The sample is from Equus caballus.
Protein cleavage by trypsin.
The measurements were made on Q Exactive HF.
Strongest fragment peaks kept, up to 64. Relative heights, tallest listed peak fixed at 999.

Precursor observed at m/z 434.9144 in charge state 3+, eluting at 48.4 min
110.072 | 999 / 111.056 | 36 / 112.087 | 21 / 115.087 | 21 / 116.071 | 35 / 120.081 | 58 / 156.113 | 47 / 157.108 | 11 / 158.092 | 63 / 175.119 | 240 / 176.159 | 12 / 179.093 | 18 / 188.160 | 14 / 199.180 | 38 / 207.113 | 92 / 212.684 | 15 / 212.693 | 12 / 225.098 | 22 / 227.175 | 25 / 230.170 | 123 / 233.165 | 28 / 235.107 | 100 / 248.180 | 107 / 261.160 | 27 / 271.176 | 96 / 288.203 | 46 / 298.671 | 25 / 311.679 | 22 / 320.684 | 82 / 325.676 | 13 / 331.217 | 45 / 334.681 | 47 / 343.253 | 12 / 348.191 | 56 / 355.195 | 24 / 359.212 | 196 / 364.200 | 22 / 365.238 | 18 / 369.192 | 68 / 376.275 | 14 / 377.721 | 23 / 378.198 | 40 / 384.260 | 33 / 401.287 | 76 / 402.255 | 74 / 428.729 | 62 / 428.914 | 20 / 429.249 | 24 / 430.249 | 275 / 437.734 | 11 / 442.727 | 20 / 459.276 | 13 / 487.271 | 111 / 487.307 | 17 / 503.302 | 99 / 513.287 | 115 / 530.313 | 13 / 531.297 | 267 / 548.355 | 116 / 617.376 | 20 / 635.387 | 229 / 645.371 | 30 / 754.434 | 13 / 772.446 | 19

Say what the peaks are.
| m/z | ion |
|---|---|
| 175.119 | y1 +R |
| 288.203 | y2 +L |
| 401.287 | y3 +L |
| 548.355 | y4 +F |
| 635.387 | y5 +S |
| 772.446 | y6 +H |
| 359.212 | b1 +(tmt)-E |
| 430.249 | b2 +A |
| 531.297 | b3 +T |
| 334.681 | b4(2+) +H |
| 378.198 | b5(2+) +S |
| 157.108 | y1-H2O |
| 158.092 | y1-NH3 |
| 271.176 | y2-NH3 |
| 384.260 | y3-NH3 |
| 617.376 | y5-H2O |
| 754.434 | y6-H2O |
| 377.721 | y6-H2O(2+) |
| 513.287 | b3-H2O |
| 325.676 | b4-H2O(2+) |
| 369.192 | b5-H2O(2+) |
| 442.727 | b6-H2O(2+) |
| 331.217 | a1 |
| 402.255 | a2 |
| 503.302 | a3 |
| 428.914 | precursor-H2O(3+) |
| 199.180 | internal LL-CO |
| 207.113 | internal SF-CO |
| 225.098 | internal HS |
| 227.175 | internal LL |
| 233.165 | internal FL-CO |
| 235.107 | internal SF |
| 261.160 | internal FL |
| 348.191 | internal SFL |
| 110.072 | imm. H |
| 112.087 | imm. R-NH3 |
| 120.081 | imm. F |
| 230.170 | tag ion |
| 429.249 | precursor-H2O(3+) isotope |

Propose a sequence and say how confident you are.
- (tmt)-EATHSFLLR	99%